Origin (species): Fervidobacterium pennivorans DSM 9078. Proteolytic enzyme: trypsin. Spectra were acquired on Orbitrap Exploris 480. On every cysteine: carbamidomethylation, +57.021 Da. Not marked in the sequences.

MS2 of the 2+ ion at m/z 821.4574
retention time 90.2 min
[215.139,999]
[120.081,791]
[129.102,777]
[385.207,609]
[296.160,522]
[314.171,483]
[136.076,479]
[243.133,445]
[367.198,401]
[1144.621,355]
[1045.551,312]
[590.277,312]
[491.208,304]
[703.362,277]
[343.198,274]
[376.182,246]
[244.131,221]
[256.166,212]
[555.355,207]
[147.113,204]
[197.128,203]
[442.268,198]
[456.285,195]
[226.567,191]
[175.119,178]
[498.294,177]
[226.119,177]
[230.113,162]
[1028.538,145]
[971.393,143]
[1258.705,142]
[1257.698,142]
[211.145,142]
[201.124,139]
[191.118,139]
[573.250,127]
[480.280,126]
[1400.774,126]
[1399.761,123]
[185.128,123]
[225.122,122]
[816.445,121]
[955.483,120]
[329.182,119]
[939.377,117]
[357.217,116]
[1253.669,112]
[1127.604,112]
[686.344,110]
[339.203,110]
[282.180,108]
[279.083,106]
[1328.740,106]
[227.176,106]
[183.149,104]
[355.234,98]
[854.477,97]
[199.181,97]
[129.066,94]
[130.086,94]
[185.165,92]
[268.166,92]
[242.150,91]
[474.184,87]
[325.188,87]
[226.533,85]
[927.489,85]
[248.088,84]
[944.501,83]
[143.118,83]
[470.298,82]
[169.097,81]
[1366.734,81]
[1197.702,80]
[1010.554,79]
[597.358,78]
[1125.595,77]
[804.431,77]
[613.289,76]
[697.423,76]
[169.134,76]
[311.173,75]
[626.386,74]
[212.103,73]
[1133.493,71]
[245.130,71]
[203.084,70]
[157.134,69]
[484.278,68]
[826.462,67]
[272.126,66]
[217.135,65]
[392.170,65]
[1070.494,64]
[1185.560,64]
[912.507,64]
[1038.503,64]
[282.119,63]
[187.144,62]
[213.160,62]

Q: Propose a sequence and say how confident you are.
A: EIAAIVTQIIVDKND
Est. probability: 99%

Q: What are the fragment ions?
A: internal IA-28 = 157.134 | internal IA = 185.128 | internal IV-28 = 185.165 | internal II-28 = 199.181 | internal VT = 201.124 | internal TQ-18 = 212.103 | internal IV = 213.160 | a2 = 215.139 | b2-18 = 225.122 | internal II = 227.176 | internal TQ = 230.113 | internal QI = 242.150 | b2 = 243.133 | internal DK = 244.131 | y2 = 248.088 | internal IAA = 256.166 | b3-18 = 296.160 | internal VTQ-18 = 311.173 | b3 = 314.171 | internal TQI-18 = 325.188 | internal VTQ = 329.182 | internal TQI = 343.198 | internal QII = 355.234 | b4-18 = 367.198 | y3 = 376.182 | b4 = 385.207 | internal IVTQ = 442.268 | a5 = 470.298 | y4-17 = 474.184 | b5-18 = 480.280 | y4 = 491.208 | b5 = 498.294 | y5-17 = 573.250 | y5 = 590.277 | b6 = 597.358 | y6 = 703.362 | y7 = 816.445 | b8 = 826.462 | y8 = 944.501 | y9 = 1045.551 | y10-17 = 1127.604 | y10 = 1144.621 | y11 = 1257.698 | y11 isotope = 1258.705 | y12 = 1328.740

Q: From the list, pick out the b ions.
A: b2, b3, b4, b5, b6 and b8.